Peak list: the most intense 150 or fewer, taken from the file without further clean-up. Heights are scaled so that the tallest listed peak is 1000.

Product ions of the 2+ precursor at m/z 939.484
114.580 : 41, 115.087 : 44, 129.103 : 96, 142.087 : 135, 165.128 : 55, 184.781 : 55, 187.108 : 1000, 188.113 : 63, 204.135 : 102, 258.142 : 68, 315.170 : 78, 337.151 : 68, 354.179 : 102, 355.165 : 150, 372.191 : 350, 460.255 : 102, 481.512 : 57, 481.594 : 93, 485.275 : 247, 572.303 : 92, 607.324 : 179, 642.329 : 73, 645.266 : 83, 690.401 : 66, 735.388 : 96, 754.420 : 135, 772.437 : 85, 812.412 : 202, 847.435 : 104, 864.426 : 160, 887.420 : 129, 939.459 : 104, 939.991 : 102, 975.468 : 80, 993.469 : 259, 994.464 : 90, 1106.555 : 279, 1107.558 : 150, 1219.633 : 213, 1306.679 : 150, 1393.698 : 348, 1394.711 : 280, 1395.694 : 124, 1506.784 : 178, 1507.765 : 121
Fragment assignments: 129.103 = y(1)-H2O; 187.108 = y(2)-NH3; 188.113 = y(2)-NH3 isotope; 204.135 = y(2); 315.170 = y(3)-NH3; 354.179 = b(3)-H2O; 355.165 = b(3)-NH3; 372.191 = b(3); 460.255 = y(4); 485.275 = b(4); 572.303 = b(5); 607.324 = y(5); 735.388 = y(6); 754.420 = b(7)-H2O; 772.437 = b(7); 864.426 = y(7); 975.468 = y(8)-H2O; 993.469 = y(8); 994.464 = y(8) isotope; 1106.555 = y(9); 1107.558 = y(9) isotope; 1219.633 = y(10); 1306.679 = y(11); 1393.698 = y(12); 1394.711 = y(12) isotope; 1506.784 = y(13)
Candidate peptides:
#1 NAK[+58.0055]ISSLLEEQFQQGK (70%)
#2 anything else (30%)

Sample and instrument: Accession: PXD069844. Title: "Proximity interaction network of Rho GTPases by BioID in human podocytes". Sample origin: Homo sapiens. The sample: material: immortalized podocytes, streptavidin pulldown; treatment: BioID bait Cdc42; genotype: wild type. The digesting enzyme was trypsin. The mass spectrometer was Orbitrap Fusion.